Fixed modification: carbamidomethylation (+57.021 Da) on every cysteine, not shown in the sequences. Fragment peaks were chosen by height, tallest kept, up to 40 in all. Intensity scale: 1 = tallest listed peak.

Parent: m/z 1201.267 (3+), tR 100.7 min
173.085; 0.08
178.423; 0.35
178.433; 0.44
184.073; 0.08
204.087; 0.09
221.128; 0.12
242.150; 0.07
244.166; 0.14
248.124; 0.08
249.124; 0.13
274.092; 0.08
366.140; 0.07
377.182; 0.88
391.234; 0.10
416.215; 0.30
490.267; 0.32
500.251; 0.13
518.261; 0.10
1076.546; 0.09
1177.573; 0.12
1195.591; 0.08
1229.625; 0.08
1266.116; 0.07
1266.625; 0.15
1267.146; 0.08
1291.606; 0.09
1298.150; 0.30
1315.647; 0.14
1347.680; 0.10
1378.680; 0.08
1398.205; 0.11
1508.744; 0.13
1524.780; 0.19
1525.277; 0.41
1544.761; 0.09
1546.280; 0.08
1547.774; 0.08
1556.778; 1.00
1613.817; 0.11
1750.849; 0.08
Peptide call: TFQIPGYTVPVVNVEVSPFTIEM(ox)SAFGYVFPK + a sodium ion in place of a proton (+21.982 Da) (site open)
Match probability: 0.40
Alternative assignments: n/a
Peak identities: a2 221.128, int(QI) 242.150, y2 244.166, b2 249.124, b3 377.182, y3 391.234, b4 490.267, int(PGYTV) 518.261, parent-17^3 1195.591, y11 1291.606, y23^2 1298.150, y24^2 1347.680, y25^2 1398.205, y28-64^2 1524.780, y28-64^2 isotope 1525.277, y28-18^2 1547.774, y28^2 1556.778

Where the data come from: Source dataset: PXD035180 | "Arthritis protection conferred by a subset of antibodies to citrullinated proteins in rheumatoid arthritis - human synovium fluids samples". Origin (species): Homo sapiens. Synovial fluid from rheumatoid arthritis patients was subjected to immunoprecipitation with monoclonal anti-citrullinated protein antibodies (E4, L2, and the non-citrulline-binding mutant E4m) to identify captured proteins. Protease used: trypsin. The peptide ions were fragmented by HCD; the mass spectrometer was Orbitrap Fusion Lumos.